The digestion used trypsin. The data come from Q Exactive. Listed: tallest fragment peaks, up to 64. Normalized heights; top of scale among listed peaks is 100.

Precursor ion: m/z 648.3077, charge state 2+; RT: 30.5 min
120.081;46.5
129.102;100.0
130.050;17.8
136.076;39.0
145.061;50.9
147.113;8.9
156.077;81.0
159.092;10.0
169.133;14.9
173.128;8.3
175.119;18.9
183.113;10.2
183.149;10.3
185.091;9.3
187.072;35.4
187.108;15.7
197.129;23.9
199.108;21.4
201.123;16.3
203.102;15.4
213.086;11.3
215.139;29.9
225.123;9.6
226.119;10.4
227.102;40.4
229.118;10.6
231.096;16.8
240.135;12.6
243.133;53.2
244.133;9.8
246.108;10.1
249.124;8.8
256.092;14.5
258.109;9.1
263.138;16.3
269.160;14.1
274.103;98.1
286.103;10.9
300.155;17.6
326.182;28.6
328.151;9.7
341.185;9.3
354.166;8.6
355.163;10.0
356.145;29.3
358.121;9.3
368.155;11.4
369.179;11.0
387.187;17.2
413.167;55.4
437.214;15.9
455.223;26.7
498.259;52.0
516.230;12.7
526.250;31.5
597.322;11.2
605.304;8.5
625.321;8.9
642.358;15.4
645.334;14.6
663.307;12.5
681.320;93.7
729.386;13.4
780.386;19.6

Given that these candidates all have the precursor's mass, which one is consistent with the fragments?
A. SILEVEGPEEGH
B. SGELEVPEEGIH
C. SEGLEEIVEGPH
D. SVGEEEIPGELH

Answer: B
The b and y ions that match come to 2 for A, 10 for B, 7 for C and 5 for D.

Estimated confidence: 0.99
Peak annotations: [(156.08, "y(1)"), (269.16, "y(2)"), (326.18, "y(3)"), (455.22, "y(4)"), (681.32, "y(6)"), (780.39, "y(7)"), (145.06, "b(2)"), (274.10, "b(3)"), (387.19, "b(4)"), (516.23, "b(5)"), (437.21, "y(4)-H2O"), (663.31, "y(6)-H2O"), (256.09, "b(3)-H2O"), (369.18, "b(4)-H2O"), (246.11, "a(3)"), (300.16, "GEL internal"), (356.15, "PEE internal"), (413.17, "PEEG internal"), (526.25, "PEEGI internal")]